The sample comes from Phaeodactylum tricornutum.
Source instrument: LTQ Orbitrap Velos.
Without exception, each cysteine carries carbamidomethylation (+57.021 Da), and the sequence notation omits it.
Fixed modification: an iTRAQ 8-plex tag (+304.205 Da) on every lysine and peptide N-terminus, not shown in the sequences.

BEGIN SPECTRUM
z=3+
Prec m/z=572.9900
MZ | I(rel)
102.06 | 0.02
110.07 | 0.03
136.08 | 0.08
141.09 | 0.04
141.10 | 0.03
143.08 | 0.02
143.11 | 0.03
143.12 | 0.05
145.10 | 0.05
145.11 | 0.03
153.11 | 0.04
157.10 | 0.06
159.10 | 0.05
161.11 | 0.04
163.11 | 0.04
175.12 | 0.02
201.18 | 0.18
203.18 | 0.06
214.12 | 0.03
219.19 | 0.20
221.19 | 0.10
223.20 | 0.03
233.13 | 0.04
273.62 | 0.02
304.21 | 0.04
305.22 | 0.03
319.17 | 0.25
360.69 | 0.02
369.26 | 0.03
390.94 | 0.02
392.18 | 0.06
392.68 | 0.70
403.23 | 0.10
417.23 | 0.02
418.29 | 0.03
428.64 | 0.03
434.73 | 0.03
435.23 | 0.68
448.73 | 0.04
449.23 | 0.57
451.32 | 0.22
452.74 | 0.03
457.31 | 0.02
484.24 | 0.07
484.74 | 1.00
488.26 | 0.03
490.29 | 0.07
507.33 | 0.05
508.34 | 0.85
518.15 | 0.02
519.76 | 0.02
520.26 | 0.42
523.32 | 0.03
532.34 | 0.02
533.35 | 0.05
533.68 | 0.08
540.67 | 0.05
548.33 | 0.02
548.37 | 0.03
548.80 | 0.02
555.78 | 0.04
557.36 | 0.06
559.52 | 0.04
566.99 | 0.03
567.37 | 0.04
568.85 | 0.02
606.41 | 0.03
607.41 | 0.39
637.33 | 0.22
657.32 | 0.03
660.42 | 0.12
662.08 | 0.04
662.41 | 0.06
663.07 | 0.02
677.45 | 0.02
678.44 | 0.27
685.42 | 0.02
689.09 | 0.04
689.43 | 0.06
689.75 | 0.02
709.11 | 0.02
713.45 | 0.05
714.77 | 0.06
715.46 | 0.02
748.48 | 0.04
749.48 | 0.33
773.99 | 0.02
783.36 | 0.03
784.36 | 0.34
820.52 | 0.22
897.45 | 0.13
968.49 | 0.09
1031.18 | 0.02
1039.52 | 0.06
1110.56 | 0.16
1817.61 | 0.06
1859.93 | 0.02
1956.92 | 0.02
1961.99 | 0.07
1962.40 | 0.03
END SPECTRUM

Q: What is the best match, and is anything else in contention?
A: GGAM(+15.99)M(+15.99)IAAAVGK
Confidence in the match: firm, 99%
Could also be: none

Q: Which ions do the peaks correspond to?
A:
| m/z | ion |
|---|---|
| 214.12 | int(AAA) |
| 304.21 | y3++ |
| 305.22 | intact tag |
| 451.32 | y1 |
| 490.29 | b3 |
| 508.34 | y2 |
| 566.99 | p-H2O+++ |
| 607.41 | y3 |
| 637.33 | b4 |
| 678.44 | y4 |
| 749.48 | y5 |
| 784.36 | b5 |
| 820.52 | y6 |
| 897.45 | b6 |
| 968.49 | b7 |
| 1039.52 | b8 |
| 1110.56 | b9 |

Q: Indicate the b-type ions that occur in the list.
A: b3, b4, b5, b6, b7, b8 and b9.

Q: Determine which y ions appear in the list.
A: y1, y2, y3, y4, y5 and y6.

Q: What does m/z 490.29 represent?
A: It is b3 at m/z 490.29: the first 3 residues (GGA), charge 1+.

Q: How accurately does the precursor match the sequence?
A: The calculated m/z is 572.9914, so the error is -2.4 ppm.